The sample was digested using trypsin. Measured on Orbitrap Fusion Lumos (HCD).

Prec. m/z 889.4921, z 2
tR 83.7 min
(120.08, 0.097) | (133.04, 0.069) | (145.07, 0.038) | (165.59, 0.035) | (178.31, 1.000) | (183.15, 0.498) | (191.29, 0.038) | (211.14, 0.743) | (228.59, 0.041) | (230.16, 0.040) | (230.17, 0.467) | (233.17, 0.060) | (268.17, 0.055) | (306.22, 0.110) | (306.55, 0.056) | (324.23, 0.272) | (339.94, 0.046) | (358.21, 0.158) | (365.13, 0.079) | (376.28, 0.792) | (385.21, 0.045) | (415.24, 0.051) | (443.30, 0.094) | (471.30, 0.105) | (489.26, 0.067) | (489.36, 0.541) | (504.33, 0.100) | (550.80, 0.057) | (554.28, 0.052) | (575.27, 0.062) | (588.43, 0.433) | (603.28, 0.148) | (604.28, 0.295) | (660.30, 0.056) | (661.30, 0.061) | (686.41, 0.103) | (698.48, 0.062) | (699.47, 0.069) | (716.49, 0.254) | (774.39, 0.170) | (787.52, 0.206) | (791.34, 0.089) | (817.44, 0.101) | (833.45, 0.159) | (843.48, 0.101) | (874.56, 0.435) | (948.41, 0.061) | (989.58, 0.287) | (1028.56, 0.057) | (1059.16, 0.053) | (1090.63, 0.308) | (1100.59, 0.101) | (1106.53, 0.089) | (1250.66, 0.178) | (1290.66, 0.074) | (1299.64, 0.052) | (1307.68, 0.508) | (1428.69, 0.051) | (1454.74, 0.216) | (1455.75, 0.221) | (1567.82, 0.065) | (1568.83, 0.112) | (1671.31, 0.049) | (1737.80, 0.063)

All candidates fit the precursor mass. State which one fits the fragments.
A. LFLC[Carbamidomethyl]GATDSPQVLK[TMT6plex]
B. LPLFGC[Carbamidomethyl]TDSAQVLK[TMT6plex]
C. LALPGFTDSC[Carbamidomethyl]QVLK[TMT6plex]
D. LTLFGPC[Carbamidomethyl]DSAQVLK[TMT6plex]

LPLFGC[Carbamidomethyl]TDSAQVLK[TMT6plex] (B). b and y ions with a match: 4 for A, 14 for B, 4 for C and 7 for D.

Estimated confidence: 99%
Fragment annotation:
y1	376.28
y2	489.36
y3	588.43
y4	716.49
y5	787.52
y6	874.56
y7	989.58
y8	1090.63
y9	1250.66
y10	1307.68
y11	1454.74
b2	211.14
b3	324.23
b4	471.30
y4-H2O	698.48
y4-NH3	699.47
y10-NH3	1290.66
b3-H2O	306.22
a2	183.15
a4	443.30
int PLF	358.21
int FGC[Carbamidomethyl]	365.13
int PLFG	415.24
int PLFGC[Carbamidomethyl]	575.27
immonium F	120.08
immonium C(cam)	133.04
tag ion	230.17
y11 iso1	1455.75